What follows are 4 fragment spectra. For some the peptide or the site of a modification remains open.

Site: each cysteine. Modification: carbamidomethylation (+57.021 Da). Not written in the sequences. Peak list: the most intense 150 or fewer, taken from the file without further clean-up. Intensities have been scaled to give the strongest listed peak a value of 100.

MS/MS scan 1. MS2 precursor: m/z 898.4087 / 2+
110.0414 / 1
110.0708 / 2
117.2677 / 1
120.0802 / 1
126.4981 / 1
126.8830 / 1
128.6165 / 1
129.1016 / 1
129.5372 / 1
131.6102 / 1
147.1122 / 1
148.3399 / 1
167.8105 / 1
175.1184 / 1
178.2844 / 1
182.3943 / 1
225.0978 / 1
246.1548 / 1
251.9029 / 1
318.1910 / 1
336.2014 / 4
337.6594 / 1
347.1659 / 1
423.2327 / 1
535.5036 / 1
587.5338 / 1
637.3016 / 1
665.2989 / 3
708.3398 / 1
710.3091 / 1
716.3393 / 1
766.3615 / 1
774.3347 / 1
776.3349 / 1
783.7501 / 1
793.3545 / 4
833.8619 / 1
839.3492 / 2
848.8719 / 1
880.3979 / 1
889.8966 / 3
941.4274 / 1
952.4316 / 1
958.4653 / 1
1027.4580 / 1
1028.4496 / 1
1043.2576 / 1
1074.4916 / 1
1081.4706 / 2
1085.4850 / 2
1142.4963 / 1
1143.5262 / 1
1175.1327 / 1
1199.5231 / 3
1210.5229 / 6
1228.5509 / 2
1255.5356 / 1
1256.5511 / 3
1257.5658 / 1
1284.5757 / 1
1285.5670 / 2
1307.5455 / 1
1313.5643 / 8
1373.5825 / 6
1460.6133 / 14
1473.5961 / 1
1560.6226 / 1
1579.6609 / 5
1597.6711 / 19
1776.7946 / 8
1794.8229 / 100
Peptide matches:
* VVHSYEELEENYT[Formyl]R | 85%
Peaks accounted for: 110.0708: imm. H, 175.1184: y(1)+, 318.1910: b(3)-H2O+, 336.2014: b(3)+, 423.2327: b(4)+, 665.2989: b(11)++, 710.3091: y(5)+, 839.3492: y(6)+, 848.8719: y(13)++, 889.8966: prec-NH3++, 952.4316: y(7)+, 1081.4706: y(8)+, 1210.5229: y(9)+, 1373.5825: y(10)+, 1460.6133: y(11)+, 1579.6609: y(12)-H2O+, 1597.6711: y(12)+

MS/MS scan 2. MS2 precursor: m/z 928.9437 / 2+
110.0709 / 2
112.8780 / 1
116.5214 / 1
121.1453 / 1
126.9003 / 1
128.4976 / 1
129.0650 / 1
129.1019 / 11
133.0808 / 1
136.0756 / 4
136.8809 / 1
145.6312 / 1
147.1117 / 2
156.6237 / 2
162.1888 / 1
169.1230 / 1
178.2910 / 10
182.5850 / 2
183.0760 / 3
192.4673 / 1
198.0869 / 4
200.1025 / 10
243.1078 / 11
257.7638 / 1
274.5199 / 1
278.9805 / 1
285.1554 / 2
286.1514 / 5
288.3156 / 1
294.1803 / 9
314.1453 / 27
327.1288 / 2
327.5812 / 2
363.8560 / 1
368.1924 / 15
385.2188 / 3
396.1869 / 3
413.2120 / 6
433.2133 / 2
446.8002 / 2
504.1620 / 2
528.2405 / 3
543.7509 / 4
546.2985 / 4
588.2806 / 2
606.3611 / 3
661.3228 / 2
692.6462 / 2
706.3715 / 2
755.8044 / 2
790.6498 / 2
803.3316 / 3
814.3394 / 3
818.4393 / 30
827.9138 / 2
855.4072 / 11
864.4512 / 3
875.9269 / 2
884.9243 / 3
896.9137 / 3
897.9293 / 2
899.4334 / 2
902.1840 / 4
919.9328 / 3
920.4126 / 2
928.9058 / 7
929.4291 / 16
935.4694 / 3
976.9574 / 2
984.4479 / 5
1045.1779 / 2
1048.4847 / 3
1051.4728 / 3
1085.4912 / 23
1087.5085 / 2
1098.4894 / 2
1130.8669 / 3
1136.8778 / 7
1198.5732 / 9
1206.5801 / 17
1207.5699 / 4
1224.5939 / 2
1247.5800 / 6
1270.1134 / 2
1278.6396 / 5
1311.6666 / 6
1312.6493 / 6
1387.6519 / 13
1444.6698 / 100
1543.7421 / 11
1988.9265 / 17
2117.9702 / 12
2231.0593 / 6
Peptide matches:
* GANAVGYT[Formyl]NYPDNVVFK | 85%
Peaks accounted for: 129.0650: b(2)+, 129.1019: y(1)-H2O+, 136.0756: imm. Y, 147.1117: y(1)+, 243.1078: b(3)+, 285.1554: NAV internal, 286.1514: a(4)+, 294.1803: y(2)+, 314.1453: b(4)+, 327.1288: PDN internal, 385.2188: a(5)+, 396.1869: b(5)-NH3+, 413.2120: b(5)+, 606.3611: y(5)+, 818.4393: y(7)+, 919.9328: prec-H2O++, 1206.5801: y(10)-H2O+, 1224.5939: y(10)+, 1387.6519: y(11)+, 1444.6698: y(12)+, 1543.7421: y(13)+

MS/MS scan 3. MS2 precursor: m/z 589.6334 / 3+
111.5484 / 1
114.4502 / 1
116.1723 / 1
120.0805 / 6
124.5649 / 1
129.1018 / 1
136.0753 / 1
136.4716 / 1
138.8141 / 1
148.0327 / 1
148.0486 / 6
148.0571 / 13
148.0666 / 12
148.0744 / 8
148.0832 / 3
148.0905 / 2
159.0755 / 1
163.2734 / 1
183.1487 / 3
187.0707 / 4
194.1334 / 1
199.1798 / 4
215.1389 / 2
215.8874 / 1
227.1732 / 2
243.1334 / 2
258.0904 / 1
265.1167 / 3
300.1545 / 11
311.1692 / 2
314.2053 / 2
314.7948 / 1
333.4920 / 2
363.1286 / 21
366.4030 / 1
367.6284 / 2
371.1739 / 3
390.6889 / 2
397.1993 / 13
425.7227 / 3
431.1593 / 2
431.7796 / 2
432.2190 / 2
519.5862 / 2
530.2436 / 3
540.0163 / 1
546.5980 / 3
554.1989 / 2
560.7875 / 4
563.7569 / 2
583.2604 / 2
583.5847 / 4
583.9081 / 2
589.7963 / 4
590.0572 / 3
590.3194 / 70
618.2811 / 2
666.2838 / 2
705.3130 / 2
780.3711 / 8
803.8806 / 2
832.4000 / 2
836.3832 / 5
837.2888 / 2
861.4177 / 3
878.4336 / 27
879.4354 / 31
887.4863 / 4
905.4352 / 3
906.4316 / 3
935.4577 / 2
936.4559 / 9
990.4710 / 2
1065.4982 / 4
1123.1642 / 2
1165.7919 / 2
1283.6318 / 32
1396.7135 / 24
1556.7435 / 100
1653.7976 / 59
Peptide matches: not identified

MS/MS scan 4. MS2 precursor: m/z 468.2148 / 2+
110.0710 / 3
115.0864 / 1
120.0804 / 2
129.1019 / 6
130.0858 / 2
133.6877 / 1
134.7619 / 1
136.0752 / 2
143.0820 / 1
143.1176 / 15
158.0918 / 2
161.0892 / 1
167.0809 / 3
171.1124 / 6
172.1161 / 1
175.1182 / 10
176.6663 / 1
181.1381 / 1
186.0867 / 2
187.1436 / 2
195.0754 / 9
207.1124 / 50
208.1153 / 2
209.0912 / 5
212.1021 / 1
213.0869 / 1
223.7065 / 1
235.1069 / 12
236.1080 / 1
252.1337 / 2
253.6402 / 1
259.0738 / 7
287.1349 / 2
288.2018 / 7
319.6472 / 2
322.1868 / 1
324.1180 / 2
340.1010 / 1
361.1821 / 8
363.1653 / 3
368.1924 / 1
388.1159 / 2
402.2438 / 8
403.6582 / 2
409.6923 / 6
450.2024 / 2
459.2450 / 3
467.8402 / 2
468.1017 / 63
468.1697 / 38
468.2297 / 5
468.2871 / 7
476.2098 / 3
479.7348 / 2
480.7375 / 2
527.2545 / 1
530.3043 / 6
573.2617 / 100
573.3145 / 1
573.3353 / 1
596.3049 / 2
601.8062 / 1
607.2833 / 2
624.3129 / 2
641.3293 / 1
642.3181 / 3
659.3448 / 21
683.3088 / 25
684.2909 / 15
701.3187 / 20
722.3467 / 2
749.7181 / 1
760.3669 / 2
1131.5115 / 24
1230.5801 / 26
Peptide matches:
* SFQPDT[Formyl]GR | 90%
Peaks accounted for: 120.0804: imm. F, 158.0918: y(1)-NH3+, 175.1182: y(1)+, 207.1124: a(2)+, 208.1153: a(2)+ isotope, 213.0869: PD internal, 235.1069: b(2)+, 236.1080: b(2)+ isotope, 287.1349: y(5)++, 361.1821: y(3)+, 363.1653: b(3)+, 476.2098: y(4)+, 573.2617: y(5)+, 683.3088: y(6)-H2O+, 684.2909: y(6)-NH3+, 701.3187: y(6)+

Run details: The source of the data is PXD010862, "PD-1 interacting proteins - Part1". The sample was taken from Mus musculus. The proteins underwent trypsin digestion. Instrument: Orbitrap Fusion Lumos. Fragments with a clear isotope pattern were recalculated as singly charged ions.